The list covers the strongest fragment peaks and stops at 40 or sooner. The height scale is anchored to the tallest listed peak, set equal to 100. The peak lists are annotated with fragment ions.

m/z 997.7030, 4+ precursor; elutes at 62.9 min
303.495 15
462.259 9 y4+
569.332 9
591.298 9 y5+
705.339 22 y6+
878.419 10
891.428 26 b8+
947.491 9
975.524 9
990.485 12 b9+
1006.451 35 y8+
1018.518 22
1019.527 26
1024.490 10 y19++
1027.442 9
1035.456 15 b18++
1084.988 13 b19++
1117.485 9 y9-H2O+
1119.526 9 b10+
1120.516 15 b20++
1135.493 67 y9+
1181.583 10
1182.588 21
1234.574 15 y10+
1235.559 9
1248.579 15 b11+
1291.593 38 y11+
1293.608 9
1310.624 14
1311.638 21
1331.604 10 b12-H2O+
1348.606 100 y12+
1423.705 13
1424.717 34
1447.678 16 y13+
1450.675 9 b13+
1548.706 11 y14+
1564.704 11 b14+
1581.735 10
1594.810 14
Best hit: IEEAVDHPVEETTNW[Trp->Kynurenin]ADEVAAETVGGVEDWNEDTVK [85%]; or something unlisted [15%]
Mods: oxidation to kynurenine on W15; Formula: C170H255N43O68; Calculated mass: 3986.7818 Da; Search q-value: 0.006

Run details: organism=Drosophila melanogaster. The sample: material: cultured cells; medium: Schneider's Drosophila medium; time: 48 h. The digesting enzyme was trypsin. Spectra from Q Exactive HF, fragmentation method HCD.